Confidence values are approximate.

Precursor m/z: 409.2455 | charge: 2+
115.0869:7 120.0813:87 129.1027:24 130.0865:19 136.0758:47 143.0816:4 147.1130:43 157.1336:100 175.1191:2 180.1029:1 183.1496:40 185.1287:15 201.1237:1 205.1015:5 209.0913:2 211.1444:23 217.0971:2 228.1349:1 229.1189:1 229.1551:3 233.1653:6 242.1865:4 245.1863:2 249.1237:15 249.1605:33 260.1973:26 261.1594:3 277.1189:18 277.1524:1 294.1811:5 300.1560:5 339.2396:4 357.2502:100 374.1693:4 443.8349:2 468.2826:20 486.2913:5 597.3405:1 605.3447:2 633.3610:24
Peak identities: 120.0813: Imm-F, 129.1027: y1-H2O+, 130.0865: y1-NH3+, 147.1130: y1+, 157.1336: a2+, 183.1496: int PL-CO, 185.1287: b2+, 211.1444: int PL, 233.1653: int LF-CO, 242.1865: y2-H2O+, 249.1237: int FE-CO, 260.1973: y2+, 261.1594: int LF, 277.1189: int FE, 339.2396: y3-H2O+, 357.2502: y3+, 374.1693: int FEP, 468.2826: y4-H2O+, 486.2913: y4+, 633.3610: y5+
Interpretation: ALFEPLK (confidence 99%)
Modifications: none; Formula: C40H64N8O10; Explained intensity: 82%; Bonds covered: 5 of 6; Observed mass: 816.476 Da; Order not shown by the fragments: A1-L2

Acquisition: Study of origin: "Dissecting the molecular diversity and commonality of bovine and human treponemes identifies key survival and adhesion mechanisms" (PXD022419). Recorded for this sample: material: cell pellet. Proteolytic enzyme: trypsin. Instrument | Q Exactive.